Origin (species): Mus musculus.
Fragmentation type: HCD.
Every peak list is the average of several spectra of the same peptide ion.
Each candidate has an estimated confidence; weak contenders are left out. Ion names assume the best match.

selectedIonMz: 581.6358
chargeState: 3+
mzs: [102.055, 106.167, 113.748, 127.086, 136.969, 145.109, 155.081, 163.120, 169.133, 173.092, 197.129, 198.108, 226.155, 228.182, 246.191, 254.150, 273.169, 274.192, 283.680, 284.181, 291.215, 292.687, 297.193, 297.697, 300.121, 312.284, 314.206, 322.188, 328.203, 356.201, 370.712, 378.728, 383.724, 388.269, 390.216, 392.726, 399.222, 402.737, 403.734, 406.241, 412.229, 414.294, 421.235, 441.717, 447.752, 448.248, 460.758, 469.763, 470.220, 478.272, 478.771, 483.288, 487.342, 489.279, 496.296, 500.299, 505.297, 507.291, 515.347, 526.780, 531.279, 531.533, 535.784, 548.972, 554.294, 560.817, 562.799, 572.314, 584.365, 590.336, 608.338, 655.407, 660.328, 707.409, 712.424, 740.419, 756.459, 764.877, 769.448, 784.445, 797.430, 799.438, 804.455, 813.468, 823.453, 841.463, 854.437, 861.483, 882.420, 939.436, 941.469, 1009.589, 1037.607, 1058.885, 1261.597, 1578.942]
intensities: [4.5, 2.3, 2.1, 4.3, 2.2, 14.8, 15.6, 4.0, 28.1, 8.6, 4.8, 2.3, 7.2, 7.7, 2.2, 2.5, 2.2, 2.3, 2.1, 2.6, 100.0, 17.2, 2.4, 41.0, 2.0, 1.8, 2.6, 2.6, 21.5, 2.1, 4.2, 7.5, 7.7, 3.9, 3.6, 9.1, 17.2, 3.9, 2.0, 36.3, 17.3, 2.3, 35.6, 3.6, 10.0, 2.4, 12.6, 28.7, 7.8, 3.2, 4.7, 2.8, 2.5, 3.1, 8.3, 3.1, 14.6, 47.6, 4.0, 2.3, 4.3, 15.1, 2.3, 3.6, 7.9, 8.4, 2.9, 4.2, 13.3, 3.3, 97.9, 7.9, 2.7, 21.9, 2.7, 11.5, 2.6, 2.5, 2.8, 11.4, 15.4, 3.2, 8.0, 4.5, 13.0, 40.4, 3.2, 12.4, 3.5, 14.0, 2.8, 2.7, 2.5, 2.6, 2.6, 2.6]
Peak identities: 291.22 -> y1; 406.24 -> y2; 507.29 -> y3; 254.15 -> y3^2; 608.34 -> y4; 707.41 -> y5; 804.46 -> y6; 402.74 -> y6^2; 861.48 -> y7; 531.28 -> y9^2; 414.29 -> b2; 515.35 -> b3; 882.42 -> b6; 441.72 -> b6^2; 939.44 -> b7; 470.22 -> b7^2; 274.19 -> y1-NH3; 489.28 -> y3-H2O; 590.34 -> y4-H2O; 584.37 -> b4-H3PO4; 292.69 -> b4-H3PO4^2; 655.41 -> b5-H3PO4; 328.20 -> b5-H3PO4^2; 784.45 -> b6-H3PO4; 392.73 -> b6-H3PO4^2; 841.46 -> b7-H3PO4; 421.24 -> b7-H3PO4^2; 469.76 -> b8-H3PO4^2; 1037.61 -> b9-H3PO4; 660.33 -> b11-H2O^2; 487.34 -> a3; 854.44 -> a6; 548.97 -> precursor-H3PO4^3; 127.09 -> int GP-CO; 155.08 -> int GP; 169.13 -> int PV-CO; 197.13 -> int PV; 399.22 -> int PVTT; 102.06 -> imm. E; 145.11 -> whole tag
Best candidate: (itraq4)-RLTS(ph)AEGPVTTDK(itraq4) [98%]
Modified residues: an iTRAQ 4-plex tag on the N-terminus, phosphorylation on S4 and an iTRAQ 4-plex tag on K13
Species: Mus musculus
Stretches of unproven order: R1-L2, A5-E6